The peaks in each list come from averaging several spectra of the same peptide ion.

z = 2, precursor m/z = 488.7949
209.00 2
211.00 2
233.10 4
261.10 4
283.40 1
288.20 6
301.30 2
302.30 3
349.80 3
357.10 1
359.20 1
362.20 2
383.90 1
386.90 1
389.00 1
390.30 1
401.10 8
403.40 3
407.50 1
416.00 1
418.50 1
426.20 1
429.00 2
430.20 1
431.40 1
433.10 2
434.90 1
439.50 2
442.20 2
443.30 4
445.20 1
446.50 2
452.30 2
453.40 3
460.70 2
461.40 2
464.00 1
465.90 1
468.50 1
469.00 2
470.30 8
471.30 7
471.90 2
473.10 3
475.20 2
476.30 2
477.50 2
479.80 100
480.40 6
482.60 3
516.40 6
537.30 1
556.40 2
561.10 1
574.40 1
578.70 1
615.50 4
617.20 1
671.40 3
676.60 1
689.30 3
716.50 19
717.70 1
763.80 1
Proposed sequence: LFTVLDLR 95%
Modified residues: none; Matched intensity: 62%; Bonds covered: 5 of 7; Protein match: Uncharacterized protein C18B11.11 (SPAC18B11.11, Q09716); Residues: 430-437
Annotation: a(2) = 233.10 | b(2) = 261.10 | y(2) = 288.20 | b(3) = 362.20 | y(3) = 403.40 | b(4)-18 = 443.30 | b(4) = 461.40 | p-18^2 = 479.80 | y(4) = 516.40 | b(5)-18 = 556.40 | y(5) = 615.50 | b(6)-18 = 671.40 | b(6) = 689.30 | y(6) = 716.50

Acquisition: Material from Schizosaccharomyces pombe was analysed. The spectra were recorded with CID fragmentation. Fragments were measured at unit resolution, so match them within 0.5 m/z.